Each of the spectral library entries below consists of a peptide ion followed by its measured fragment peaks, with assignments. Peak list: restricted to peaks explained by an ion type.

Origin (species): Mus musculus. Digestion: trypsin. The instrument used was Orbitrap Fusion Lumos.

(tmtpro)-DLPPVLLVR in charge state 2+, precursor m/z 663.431
mz = 158.093, I = 38, id = y1-NH3
mz = 169.134, I = 28, id = int PV-CO
mz = 175.120, I = 316, id = y1
mz = 185.165, I = 26, id = int VL-CO
mz = 197.130, I = 24, id = int PV
mz = 211.145, I = 22, id = int LP
mz = 213.162, I = 24, id = int VL
mz = 257.163, I = 47, id = y2-NH3
mz = 274.190, I = 40, id = y2
mz = 294.182, I = 123, id = int PPV
mz = 305.217, I = 48, id = cleaved tag
mz = 310.215, I = 45, id = int PVL
mz = 387.274, I = 41, id = y3
mz = 407.267, I = 200, id = int LPPV
mz = 420.244, I = 290, id = b1
mz = 423.299, I = 36, id = int PVLL
mz = 500.362, I = 44, id = y4
mz = 505.334, I = 36, id = a2
mz = 520.353, I = 203, id = int PPVLL
mz = 533.328, I = 313, id = b2
mz = 619.426, I = 85, id = int PPVLLV
mz = 630.382, I = 54, id = b3
mz = 679.449, I = 22, id = y6-NH3
mz = 696.482, I = 63, id = y6
mz = 776.507, I = 167, id = y7-NH3
mz = 793.533, I = 391, id = y7
mz = 798.513, I = 31, id = a5
mz = 826.502, I = 181, id = b5
mz = 889.594, I = 51, id = y8-NH3
mz = 906.617, I = 999, id = y8
mz = 939.594, I = 65, id = b6
ID confidence: 0.99

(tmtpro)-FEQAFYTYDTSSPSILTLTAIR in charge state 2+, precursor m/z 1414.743
mz = 175.120, I = 490, id = y1
mz = 288.205, I = 146, id = y2
mz = 305.215, I = 202, id = cleaved tag
mz = 424.292, I = 401, id = a1
mz = 452.284, I = 592, id = b1
mz = 581.328, I = 640, id = b2
mz = 681.388, I = 267, id = a3
mz = 709.379, I = 999, id = b3
mz = 780.432, I = 635, id = b4
mz = 787.504, I = 275, id = y7
mz = 927.500, I = 514, id = b5
mz = 1084.676, I = 235, id = y10
mz = 1090.541, I = 199, id = b6
mz = 1359.787, I = 497, id = y13
mz = 1360.788, I = 593, id = y13 iso1
ID confidence: 0.99

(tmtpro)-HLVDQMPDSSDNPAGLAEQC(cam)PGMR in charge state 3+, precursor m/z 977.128
mz = 213.089, I = 171, id = int PD
mz = 226.120, I = 269, id = int PAG
mz = 278.186, I = 250, id = b2++
mz = 327.720, I = 223, id = b3++
mz = 385.233, I = 593, id = b4++
mz = 414.285, I = 237, id = a1
mz = 442.275, I = 921, id = b1
mz = 443.211, I = 320, id = y4-NH3
mz = 449.259, I = 896, id = b5++
mz = 460.236, I = 464, id = y4
mz = 502.182, I = 317, id = int PDSSD
mz = 555.361, I = 639, id = b2
mz = 620.265, I = 254, id = y5
mz = 654.429, I = 572, id = b3
mz = 769.454, I = 999, id = b4
mz = 877.383, I = 329, id = y7
mz = 897.519, I = 879, id = b5
mz = 948.408, I = 738, id = y8
mz = 1028.559, I = 573, id = b6
mz = 1118.501, I = 778, id = y10
mz = 1286.620, I = 534, id = y12
ID confidence: 0.99

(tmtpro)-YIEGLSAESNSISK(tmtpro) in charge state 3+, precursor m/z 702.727
mz = 102.056, I = 290, id = imm. E
mz = 136.076, I = 684, id = imm. Y
mz = 305.216, I = 341, id = cleaved tag
mz = 451.322, I = 999, id = y1
mz = 468.279, I = 298, id = b1
mz = 538.355, I = 896, id = y2
mz = 581.364, I = 277, id = b2
mz = 651.439, I = 166, id = y3
mz = 710.411, I = 422, id = b3
mz = 738.474, I = 144, id = y4
mz = 767.432, I = 653, id = b4
mz = 852.524, I = 92, id = y5
mz = 880.516, I = 237, id = b5
mz = 949.533, I = 148, id = b6-H2O
mz = 967.548, I = 156, id = b6
ID confidence: 0.99

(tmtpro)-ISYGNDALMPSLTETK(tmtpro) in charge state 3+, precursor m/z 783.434
mz = 104.053, I = 211, id = imm. M
mz = 136.077, I = 422, id = imm. Y
mz = 167.082, I = 202, id = int PS-H2O
mz = 185.093, I = 241, id = int PS
mz = 305.216, I = 490, id = cleaved tag
mz = 418.300, I = 875, id = b1
mz = 451.323, I = 999, id = y1
mz = 505.333, I = 457, id = b2
mz = 552.370, I = 539, id = y2
mz = 668.397, I = 331, id = b3
mz = 681.411, I = 367, id = y3
mz = 954.488, I = 464, id = b6
mz = 1025.529, I = 658, id = b7
ID confidence: 0.99